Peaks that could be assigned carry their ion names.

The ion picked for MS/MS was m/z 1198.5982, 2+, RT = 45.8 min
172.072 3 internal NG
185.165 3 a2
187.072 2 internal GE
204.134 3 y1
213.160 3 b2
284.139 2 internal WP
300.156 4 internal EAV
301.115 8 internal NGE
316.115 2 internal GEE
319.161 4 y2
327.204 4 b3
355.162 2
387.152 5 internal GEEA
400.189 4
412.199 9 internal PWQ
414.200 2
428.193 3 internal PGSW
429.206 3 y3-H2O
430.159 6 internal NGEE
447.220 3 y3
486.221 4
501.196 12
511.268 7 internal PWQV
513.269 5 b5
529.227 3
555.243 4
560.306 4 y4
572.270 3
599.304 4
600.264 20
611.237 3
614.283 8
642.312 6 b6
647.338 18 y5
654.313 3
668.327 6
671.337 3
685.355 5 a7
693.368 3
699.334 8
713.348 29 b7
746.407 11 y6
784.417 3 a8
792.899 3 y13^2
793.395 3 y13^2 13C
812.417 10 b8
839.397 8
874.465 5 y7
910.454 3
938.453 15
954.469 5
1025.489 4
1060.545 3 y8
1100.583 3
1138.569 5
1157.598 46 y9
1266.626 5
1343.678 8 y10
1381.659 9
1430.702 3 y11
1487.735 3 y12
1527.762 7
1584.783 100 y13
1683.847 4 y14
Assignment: IVNGEEAVPGSWPWQVSLQDK[+57.0215]
Reliability: weak, 40%
Competing matches: IVNGEEAVPGSWPWQVSLQD[+57.0215]K (very weak, 35%)
The site of the modification is ambiguous.
Neutral mass: 2395.182 Da

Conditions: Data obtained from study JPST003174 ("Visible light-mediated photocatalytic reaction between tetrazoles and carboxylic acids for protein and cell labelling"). Protein digestion was performed with trypsin. Note that fragmentation was by HCD.